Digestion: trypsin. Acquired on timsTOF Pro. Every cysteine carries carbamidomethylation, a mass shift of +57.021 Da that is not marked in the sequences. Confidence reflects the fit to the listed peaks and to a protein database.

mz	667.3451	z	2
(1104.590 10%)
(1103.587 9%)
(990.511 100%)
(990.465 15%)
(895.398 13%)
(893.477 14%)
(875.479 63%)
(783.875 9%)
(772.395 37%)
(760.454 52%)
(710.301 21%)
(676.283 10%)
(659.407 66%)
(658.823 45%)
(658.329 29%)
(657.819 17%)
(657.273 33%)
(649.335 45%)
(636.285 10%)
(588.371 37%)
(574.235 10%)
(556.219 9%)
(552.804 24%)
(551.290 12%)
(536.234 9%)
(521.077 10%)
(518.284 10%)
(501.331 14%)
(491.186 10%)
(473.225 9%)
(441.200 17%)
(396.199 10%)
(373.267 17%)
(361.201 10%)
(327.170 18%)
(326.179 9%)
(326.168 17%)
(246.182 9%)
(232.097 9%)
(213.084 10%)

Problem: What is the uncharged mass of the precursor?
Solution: First m/z − 1.00728, then × 2: 1332.676 Da.

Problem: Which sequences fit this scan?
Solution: ETIDDTASQILK
Estimated probability: 0.99
Not ruled out: none

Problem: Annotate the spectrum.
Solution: 213.084 (b2-H2O) | 326.168 (b3-H2O) | 441.200 (b4-H2O) | 501.331 (y4) | 556.219 (b5-H2O) | 574.235 (b5) | 588.371 (y5) | 657.273 (b6-H2O) | 658.329 (parent-H2O++) | 658.823 (parent-NH3++) | 659.407 (y6) | 760.454 (y7) | 875.479 (y8) | 990.511 (y9) | 1103.587 (y10) | 1104.590 (y10 13C)

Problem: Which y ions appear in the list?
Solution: y4, y5, y6, y7, y8, y9 and y10.

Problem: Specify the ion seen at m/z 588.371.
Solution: Identity of m/z 588.371: y5 - the last 5 residues (SQILK), charge 1+.

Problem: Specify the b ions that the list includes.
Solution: b5.

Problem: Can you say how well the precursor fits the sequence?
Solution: A theoretical m/z of 667.3459 puts the error at -1.2 ppm.